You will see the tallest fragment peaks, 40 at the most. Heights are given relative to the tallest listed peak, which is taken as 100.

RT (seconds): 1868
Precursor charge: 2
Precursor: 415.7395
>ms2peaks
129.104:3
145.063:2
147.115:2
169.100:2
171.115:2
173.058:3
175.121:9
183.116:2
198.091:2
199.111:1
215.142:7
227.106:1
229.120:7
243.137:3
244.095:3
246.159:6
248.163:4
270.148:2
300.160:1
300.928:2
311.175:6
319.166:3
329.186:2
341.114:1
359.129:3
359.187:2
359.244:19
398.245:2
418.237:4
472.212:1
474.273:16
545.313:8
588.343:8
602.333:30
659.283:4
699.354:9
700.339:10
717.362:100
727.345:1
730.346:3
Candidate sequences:
- LEAVVGDK (prob. 0.90)
PTMs: none; Theoretical neutral mass: 829.4545 Da; Precursor mass error: +11.9 ppm; Backbone bonds with an ion: 4 of 7; Taxon: Leuconostoc gasicomitatum; Observed mass: 829.464 Da; Residues the ladder does not order: L1-E2, A3-V4, G6-D7
Fragment matches: 588.34 (y6) | 215.14 (a2) | 418.24 (y4) | 243.14 (b2) | 129.10 (y1-18) | 319.17 (y3) | 147.12 (y1)
Apparently also in the isolation window: LNGADIAR [z=2] - 175.12 (y1) | 246.16 (y2) | 359.24 (y3) | 474.27 (y4) | 545.31 (y5) | 602.33 (y6)

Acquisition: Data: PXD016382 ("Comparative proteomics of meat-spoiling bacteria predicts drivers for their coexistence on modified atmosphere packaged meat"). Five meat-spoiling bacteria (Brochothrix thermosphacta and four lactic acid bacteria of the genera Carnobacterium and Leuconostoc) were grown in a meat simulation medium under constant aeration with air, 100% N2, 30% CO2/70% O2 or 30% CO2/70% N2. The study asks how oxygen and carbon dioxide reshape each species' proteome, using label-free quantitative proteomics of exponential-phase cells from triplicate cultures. Sample details: material: bacterial cells; medium: meat simulation medium; time: exponential growth phase. Protease: trypsin. These are HCD spectra acquired on Q Exactive HF-X.